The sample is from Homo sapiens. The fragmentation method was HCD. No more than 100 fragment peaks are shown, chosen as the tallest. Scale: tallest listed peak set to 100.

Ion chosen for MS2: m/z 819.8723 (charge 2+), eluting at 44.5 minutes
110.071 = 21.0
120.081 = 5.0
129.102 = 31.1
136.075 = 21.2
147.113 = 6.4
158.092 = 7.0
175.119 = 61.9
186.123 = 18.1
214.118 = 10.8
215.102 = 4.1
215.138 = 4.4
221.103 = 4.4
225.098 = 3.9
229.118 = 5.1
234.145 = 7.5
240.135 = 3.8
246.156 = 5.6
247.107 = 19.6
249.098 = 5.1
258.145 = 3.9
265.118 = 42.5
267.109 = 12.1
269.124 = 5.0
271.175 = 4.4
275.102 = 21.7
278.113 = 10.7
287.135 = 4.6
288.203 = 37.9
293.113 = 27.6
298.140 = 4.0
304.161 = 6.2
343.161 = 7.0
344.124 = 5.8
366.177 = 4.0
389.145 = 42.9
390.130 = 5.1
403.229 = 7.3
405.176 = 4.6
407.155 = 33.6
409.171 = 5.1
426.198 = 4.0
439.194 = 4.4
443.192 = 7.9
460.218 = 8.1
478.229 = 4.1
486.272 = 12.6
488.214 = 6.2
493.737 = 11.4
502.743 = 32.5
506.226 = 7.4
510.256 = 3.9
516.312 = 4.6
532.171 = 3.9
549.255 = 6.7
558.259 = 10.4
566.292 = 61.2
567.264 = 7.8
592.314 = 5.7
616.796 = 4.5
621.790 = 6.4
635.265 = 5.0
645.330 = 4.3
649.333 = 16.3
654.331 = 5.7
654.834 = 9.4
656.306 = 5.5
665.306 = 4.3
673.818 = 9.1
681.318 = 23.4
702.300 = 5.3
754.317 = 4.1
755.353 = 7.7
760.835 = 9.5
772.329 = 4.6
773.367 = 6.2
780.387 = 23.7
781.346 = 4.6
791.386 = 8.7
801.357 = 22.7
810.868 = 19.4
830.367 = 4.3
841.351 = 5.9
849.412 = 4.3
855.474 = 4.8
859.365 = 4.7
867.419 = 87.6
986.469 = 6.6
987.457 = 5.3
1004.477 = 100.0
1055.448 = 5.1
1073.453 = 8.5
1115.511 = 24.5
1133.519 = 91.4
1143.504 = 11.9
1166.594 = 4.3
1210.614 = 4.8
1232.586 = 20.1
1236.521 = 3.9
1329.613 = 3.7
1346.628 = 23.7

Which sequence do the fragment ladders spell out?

The precursor ion at m/z 819.8723 carries charge 2+, so its neutral mass is 1637.730 Da.

y ladder (C-terminus first), start = water + proton (19.018):
y1 175.119: +156.101 = R
y2 304.161: +129.042 = E
y3 403.229: +99.068 = V
y4 566.292: +163.063 = Y
y5 681.318: +115.026 = D
y6 780.387: +99.069 = V
y7 867.419: +87.032 = S
y8 1004.477: +137.058 = H
y9 1133.519: +129.042 = E
y10 1232.586: +99.067 = V
y11 1346.628: +114.042 = N
The whole peptide (MH+) lies 292.11 above the last y ion, matching a gap that fits E + Y (order open)

Here is the b series, read from the N-terminus and starting from a proton (1.007):
b2 293.113: +292.106 = a gap that fits E + Y (order open)
b3 407.155: +114.042 = N
b4 506.226: +99.071 = V
b5 635.265: +129.039 = E
b6 772.329: +137.064 = H
b 1073.453: +301.124 = a gap that fits D + W (order open)
b 1236.521: +163.068 = Y
Beyond the last b ion, up to the whole peptide (MH+, less water): 384.21 = a gap (residues unknown)

Result: <292.106>NVEHSVDYVER, incomplete where a mass is shown.

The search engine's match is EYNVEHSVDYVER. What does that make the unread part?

292.106 Da is EY, whose residues add up to 292.106.
Whole peptide: calculated 1637.732 Da, measured 1637.730.

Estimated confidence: very high
Marked peaks: 1004.477 y8 | 1133.519 y9 | 867.419 y7 | 175.119 y1 | 566.292 y4 | 389.145 b3-H2O | 265.118 a2 | 407.155 b3 | 502.743 y8 2+ | 293.113 b2 | 1115.511 y9-H2O | 1346.628 y11 | 780.387 y6 | 681.318 y5 | 275.102 b2-H2O | 136.075 Imm-Y | 110.071 Imm-H | 1232.586 y10 | 810.868 precursor-H2O 2+ | 186.123 int(NV-CO) | 267.109 int(EH) | 493.737 y8-H2O 2+ | 214.118 int(NV) | 278.113 int(YN) | 558.259 y9-H2O 2+ | 673.818 y11 2+ | 1073.453 b9 | 567.264 y9 2+ | 755.353 y12 2+ | 506.226 b4 | 403.229 y3 | 158.092 y1-NH3 | 343.161 int(NVE) | 986.469 y8-H2O | 304.161 y2 | 488.214 b4-H2O | 841.351 b7-H2O | 987.457 y8-NH3 | 249.098 int(EH-H2O) | 1055.448 b9-H2O | 229.118 int(VE) | 390.130 b3-NH3 | 635.265 b5 | 772.329 b6 | 287.135 y2-NH3 | 616.796 y10 2+ | 439.194 int(HSVD) | 665.306 y11-NH3 2+ | 849.412 y7-H2O | 478.229 a4 | 754.317 b6-H2O | 215.102 int(VD) | 366.177 int(VEH) | 1236.521 b10 | 225.098 int(HS) | 1329.613 y11-NH3